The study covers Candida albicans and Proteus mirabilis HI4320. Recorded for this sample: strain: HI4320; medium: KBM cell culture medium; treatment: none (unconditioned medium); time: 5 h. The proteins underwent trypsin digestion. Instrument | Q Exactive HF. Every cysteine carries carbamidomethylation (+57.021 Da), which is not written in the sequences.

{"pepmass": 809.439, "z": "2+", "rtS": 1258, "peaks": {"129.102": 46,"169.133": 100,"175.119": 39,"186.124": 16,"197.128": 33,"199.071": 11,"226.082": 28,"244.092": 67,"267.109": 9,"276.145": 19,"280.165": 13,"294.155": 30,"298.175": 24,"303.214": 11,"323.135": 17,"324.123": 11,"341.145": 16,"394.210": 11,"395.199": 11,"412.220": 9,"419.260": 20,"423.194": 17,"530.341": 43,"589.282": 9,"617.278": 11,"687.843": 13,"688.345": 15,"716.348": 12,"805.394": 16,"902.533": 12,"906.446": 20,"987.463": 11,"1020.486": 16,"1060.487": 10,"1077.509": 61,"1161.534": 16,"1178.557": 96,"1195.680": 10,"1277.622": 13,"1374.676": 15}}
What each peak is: 129.102 a2 | 276.145 b3-H2O | 294.155 b3 | 419.260 y4 | 423.194 b4 | 589.282 a6 | 617.278 b6 | 716.348 b7 | 902.533 y9 | 987.463 b10 | 1195.680 y12
Top candidate: GVHEGHVAAEVISGKK
Confidence: strong, 90%
Other contenders: none
Calculated mass: 1616.8635 Da
Source protein: Dihydrolipoyl dehydrogenase (lpdA, B4F0Y6)
Protein's organism: Proteus mirabilis
Neutral mass: 1616.863 Da